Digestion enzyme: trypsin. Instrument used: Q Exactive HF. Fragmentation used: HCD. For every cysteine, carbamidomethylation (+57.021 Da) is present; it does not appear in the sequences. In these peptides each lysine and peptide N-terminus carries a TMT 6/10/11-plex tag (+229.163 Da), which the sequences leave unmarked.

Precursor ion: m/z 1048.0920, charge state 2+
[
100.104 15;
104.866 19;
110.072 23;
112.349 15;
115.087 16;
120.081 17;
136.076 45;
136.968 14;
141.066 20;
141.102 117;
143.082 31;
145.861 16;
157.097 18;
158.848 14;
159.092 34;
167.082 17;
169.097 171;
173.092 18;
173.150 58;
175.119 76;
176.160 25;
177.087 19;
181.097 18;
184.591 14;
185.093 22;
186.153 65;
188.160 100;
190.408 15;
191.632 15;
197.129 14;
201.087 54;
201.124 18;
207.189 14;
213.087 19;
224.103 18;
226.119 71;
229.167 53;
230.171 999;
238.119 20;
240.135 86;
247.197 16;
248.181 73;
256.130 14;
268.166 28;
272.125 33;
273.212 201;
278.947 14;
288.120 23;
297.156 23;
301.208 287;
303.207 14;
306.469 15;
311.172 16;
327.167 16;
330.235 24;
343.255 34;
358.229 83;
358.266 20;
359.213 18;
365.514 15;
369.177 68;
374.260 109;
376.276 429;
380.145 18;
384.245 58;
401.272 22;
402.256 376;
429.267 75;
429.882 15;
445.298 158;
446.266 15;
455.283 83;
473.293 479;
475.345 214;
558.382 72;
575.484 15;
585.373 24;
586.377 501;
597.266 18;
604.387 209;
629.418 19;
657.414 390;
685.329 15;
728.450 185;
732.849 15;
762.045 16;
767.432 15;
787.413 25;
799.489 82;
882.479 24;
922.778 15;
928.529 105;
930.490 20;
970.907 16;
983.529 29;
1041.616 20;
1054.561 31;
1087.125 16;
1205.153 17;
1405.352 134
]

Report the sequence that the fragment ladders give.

The precursor m/z of 1048.0920 at charge 2+ translates to a neutral mass of 2094.169 Da.

y ions, from the C-terminus, starting at water plus a proton (19.018):
y1 376.276: +357.258 = K(+229.16)
y2 475.345: +99.069 = V
y3 604.387: +129.042 = E
y5 882.479: +278.092 = a gap (could be D + Y, or F + M, or M + M(+15.99), in either order)
y6 983.529: +101.050 = T
y7 1054.561: +71.032 = A
Subtract the last y ion from the whole peptide (MH+): 1040.62 = a gap (residues unknown)

b fragments, read from the N-terminus, starting with one proton (1.007):
b1 301.208: +300.201 = A with the terminal +229.16
b2 402.256: +101.048 = T
b3 473.293: +71.037 = A
b4 586.377: +113.084 = L/I
b5 657.414: +71.037 = A
b6 728.450: +71.036 = A
b7 799.489: +71.039 = A
b8 928.529: +129.040 = E
b9 1041.616: +113.087 = L/I

These steps get as far as ATALAAAELAT<278.092>EVK, leaving the gaps open. Mass does not tell L from I, so L stands for either.

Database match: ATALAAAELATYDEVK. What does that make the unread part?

278.092: YD, 278.090 by calculation
Its calculated mass is 2094.161 Da, and the precursor gives 2094.169.

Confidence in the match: 99%
Fragment assignments: 376.276 y(1), 475.345 y(2), 604.387 y(3), 882.479 y(5), 983.529 y(6), 1054.561 y(7), 301.208 b(1), 402.256 b(2), 473.293 b(3), 586.377 b(4), 657.414 b(5), 728.450 b(6), 799.489 b(7), 928.529 b(8), 1041.616 b(9), 358.266 y(1)-H2O, 384.245 b(2)-H2O, 455.283 b(3)-H2O, 273.212 a(1), 374.260 a(2), 445.298 a(3), 558.382 a(4), 629.418 a(5), 115.087 int(AA-CO), 143.082 int(AA), 173.092 int(TA), 201.087 int(AE), 272.125 int(AAE), 380.145 int(TYD), 136.076 immonium Y, 230.171 whole tag